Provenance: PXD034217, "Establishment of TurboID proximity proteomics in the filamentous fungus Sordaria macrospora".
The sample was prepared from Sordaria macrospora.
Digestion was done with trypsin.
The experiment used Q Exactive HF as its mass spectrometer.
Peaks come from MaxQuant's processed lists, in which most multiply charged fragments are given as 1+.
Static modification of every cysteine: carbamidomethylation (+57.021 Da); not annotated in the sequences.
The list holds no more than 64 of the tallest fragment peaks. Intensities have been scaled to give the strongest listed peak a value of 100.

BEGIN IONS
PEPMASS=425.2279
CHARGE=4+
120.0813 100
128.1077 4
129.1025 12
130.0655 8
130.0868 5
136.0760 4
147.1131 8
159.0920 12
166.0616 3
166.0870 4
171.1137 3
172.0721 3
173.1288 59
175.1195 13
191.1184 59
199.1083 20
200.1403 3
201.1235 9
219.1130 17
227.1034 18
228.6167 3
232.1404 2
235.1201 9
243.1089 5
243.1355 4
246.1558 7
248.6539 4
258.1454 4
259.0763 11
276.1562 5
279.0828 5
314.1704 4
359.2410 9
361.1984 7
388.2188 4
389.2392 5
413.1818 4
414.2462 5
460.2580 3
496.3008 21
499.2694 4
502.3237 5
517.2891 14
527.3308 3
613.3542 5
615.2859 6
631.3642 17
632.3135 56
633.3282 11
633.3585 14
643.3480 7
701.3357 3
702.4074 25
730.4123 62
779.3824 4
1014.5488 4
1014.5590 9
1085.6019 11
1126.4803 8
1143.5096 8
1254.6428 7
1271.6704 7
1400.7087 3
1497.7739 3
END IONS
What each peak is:
175.1195,y(1)
246.1558,y(2)
359.2410,y(3)
496.3008,y(4)
248.6539,y(4)^2+
633.3585,y(5)
730.4123,y(6)
1014.5590,y(9)
1085.6019,y(10)
1271.6704,y(11)
1400.7087,y(12)
1497.7739,y(13)
201.1235,b(2)
499.2694,y(9)-NH3^2+
1254.6428,y(11)-NH3
173.1288,a(2)
243.1089,int AGN
413.1818,int PEW
159.0920,imm(W)
Leading candidate: SIPEWAGNLPHHIAR - 0.99
Elemental formula: C77H116N24O20; Theoretical neutral mass: 1696.8798 Da; Share of listed intensity explained: 34%; Bonds covered: 11 of 14; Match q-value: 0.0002; Source protein: UDP-N-acetylglucosamine diphosphorylase (SMACR_12608, A0A8S9A7S6); Neutral mass: 1696.882 Da